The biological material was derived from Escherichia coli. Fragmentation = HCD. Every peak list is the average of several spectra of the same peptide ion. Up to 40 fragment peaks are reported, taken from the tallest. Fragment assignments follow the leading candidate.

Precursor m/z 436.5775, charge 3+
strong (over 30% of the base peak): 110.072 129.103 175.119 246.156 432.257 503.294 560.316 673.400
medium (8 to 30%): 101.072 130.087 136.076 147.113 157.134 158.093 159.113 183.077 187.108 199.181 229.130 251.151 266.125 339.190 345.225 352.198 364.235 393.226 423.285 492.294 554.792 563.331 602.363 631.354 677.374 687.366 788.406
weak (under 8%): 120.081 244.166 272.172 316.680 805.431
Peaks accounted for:
| m/z | ion |
|---|---|
| 101.072 | immonium Q |
| 110.072 | immonium H |
| 158.093 | y1-NH3+ |
| 159.113 | internal SV-CO |
| 175.119 | y1+ |
| 187.108 | internal SV |
| 199.181 | a2+ |
| 229.130 | y2-NH3+ |
| 246.156 | y2+ |
| 251.151 | internal LH |
| 266.125 | internal HQ |
| 339.190 | b6++ |
| 345.225 | y3+ |
| 364.235 | b3+ |
| 432.257 | y4+ |
| 492.294 | b4+ |
| 503.294 | y5+ |
| 560.316 | y6+ |
| 563.331 | b5+ |
| 631.354 | y7+ |
| 677.374 | b6+ |
| 788.406 | b8-NH3+ |
| 805.431 | b8+ |
Peptide call: LLHQANAGASVAR (99%)
Share of listed intensity explained: 66%
Bonds covered: 10 of 12
Source protein: Uncharacterized glycosyltransferase YibD (yibD, P11290)
Residues: 65-77
Protein's organism: Escherichia coli
Order not fixed by the main ion series: L1-H3